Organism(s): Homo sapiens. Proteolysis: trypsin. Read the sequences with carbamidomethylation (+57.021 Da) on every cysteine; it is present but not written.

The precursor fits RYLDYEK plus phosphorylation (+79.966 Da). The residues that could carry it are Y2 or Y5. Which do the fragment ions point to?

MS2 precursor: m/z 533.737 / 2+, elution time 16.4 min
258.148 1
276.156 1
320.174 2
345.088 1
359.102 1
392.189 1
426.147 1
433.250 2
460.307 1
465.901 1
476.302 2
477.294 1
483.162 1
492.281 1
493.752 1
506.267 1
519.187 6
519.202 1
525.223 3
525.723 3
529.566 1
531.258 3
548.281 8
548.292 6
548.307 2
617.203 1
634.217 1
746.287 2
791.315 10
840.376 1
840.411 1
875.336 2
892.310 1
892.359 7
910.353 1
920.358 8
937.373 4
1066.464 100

The modified site is Y5, giving RYLDY[Phospho]EK. The fragment evidence, b3 at 433.250, y3 at 519.187 and b4 at 548.281, agrees with Y5 but not with Y2.

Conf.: 99%
Peak annotations: y2-H2O (258.148); y2 (276.156); b2 (320.174); b3 (433.250); y3 (519.187); p-NH3^2 (525.223); p-NH3^2 13C (525.723); b4-NH3 (531.258); b4 (548.281); y4 (634.217); b5 (791.315); y6-H2O (892.359); y6 (910.353); b6 (920.358); p (1066.464)